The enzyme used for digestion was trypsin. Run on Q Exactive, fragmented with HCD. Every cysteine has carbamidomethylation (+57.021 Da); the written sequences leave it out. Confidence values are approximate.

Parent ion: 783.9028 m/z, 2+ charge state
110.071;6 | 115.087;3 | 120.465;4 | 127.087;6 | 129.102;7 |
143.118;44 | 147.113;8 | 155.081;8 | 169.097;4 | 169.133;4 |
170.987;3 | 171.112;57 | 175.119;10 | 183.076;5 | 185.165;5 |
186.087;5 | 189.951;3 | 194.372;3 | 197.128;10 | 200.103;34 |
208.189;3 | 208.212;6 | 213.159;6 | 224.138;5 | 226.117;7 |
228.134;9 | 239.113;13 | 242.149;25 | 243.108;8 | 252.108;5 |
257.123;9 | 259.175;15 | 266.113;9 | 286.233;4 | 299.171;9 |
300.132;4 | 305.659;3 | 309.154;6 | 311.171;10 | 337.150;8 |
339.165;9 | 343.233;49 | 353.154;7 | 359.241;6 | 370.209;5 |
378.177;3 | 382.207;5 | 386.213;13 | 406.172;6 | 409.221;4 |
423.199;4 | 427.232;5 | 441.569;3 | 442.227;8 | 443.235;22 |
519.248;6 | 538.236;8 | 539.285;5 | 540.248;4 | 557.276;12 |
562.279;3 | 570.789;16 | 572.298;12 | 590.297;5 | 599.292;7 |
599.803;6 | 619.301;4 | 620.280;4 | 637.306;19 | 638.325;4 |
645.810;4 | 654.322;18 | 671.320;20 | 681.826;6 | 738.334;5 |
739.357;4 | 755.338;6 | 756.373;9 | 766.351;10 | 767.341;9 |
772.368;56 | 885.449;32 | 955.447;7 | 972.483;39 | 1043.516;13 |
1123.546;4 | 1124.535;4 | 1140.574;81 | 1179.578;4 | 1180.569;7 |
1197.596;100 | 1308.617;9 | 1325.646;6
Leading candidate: GIAQGPASLTNNGPNR 50% / GLAQGPASLTNNGPNR 50%
Precursor neutral mass: 1565.791 Da
Assignments (best match):
175.119,y1 +R
386.213,y3 +PN
443.235,y4 +G
557.276,y5 +N
671.320,y6 +N
772.368,y7 +T
885.449,y8 +L
972.483,y9 +S
1043.516,y10 +A
1140.574,y11 +P
570.789,y11^2+
1197.596,y12 +G
1325.646,y13 +Q
171.112,b2 +GI
242.149,b3 +A
370.209,b4 +Q
427.232,b5 +G
540.248,y5-NH3
755.338,y7-NH3
955.447,y9-NH3
1123.546,y11-NH3
562.279,y11-NH3^2+
1179.578,y12-H2O
1180.569,y12-NH3
590.297,y12-H2O^2+
1308.617,y13-NH3
654.322,y13-H2O^2+
224.138,b3-H2O
409.221,b5-H2O
143.118,a2
127.087,internal GP-CO
155.081,internal GP
169.097,internal PA
186.087,internal QG
200.103,internal AQ
226.117,internal GPA
257.123,internal AQG